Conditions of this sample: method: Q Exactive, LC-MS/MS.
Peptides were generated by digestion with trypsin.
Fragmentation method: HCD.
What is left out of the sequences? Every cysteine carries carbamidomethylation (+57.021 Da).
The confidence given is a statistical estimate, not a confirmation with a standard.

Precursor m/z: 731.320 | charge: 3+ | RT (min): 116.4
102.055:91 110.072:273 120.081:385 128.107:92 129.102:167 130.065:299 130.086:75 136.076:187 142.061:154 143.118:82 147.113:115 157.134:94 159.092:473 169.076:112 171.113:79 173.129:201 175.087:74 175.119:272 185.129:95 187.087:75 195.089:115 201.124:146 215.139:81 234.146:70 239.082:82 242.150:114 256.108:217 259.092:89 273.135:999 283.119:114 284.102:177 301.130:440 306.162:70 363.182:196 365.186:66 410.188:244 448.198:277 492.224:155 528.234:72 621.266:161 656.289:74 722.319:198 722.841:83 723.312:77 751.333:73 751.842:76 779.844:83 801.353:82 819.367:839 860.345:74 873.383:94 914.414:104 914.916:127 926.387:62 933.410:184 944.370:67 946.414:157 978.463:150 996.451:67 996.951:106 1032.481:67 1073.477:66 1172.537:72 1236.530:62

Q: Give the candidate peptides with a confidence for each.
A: NWFWGHQGM(+15.99)VNPTEEGMR - 0.99

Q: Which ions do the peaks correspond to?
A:
175.119 y1
306.162 y2
363.182 y3
492.224 y4
621.266 y5
722.319 y6
819.367 y7
410.188 y7^2
933.410 y8
1032.481 y9
1236.530 y11
751.333 y13^2
779.844 y14^2
946.414 y16^2
301.130 b2
448.198 b3
801.353 y7-H2O
1172.537 y11-CH4SO
914.414 y16-CH4SO^2
283.119 b2-H2O
284.102 b2-NH3
273.135 a2
195.089 int(GH)
259.092 int(EE)
528.234 int(FWGH)
102.055 imm. E
110.072 imm. H
120.081 imm. F
159.092 imm. W
914.916 y16-CH4SO^2 iso1